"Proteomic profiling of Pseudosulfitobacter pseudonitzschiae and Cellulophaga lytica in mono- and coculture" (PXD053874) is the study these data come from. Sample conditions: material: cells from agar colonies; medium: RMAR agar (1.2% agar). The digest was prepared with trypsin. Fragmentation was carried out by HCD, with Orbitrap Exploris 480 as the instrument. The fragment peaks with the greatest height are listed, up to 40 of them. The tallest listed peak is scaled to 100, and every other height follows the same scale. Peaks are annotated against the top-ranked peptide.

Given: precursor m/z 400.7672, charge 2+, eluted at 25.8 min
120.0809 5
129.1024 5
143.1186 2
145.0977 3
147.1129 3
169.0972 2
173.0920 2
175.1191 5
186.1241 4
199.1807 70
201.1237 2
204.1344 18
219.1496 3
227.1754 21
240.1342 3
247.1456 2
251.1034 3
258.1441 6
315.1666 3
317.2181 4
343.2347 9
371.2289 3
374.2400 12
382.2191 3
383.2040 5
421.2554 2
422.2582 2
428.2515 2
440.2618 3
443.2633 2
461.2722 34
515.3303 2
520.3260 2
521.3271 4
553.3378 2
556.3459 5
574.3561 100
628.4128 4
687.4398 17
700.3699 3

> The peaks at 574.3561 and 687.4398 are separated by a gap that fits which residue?
Observed 113.0837, residue mass 113.0841, matched to leucine or isoleucine (L/I).

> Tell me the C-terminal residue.
Lysine (K).

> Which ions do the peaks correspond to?
147.1129 = y1 +K; 204.1344 = y2 +G; 317.2181 = y3 +I; 374.2400 = y4 +G; 461.2722 = y5 +S; 574.3561 = y6 +I; 687.4398 = y7 +I; 227.1754 = b2 +LI; 129.1024 = y1-H2O; 186.1241 = y2-H2O; 443.2633 = y5-H2O; 556.3459 = y6-H2O; 199.1807 = a2; 201.1237 = IS internal; 240.1342 = ISG-H2O internal; 258.1441 = ISG internal; 315.1666 = SGIG internal; 371.2289 = IISG internal

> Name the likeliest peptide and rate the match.
- LIISGIGK, 99%

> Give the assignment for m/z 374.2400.
m/z 374.2400 = y4; the last 4 residues (GIGK), charge 1+.

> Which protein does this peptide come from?
KpsF/GutQ family protein (Celly_0031, F0RFC4, Cellulophaga lytica), residues 47 to 54.

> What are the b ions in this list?
b2.

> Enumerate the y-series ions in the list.
y1, y2, y3, y4, y5, y6 and y7.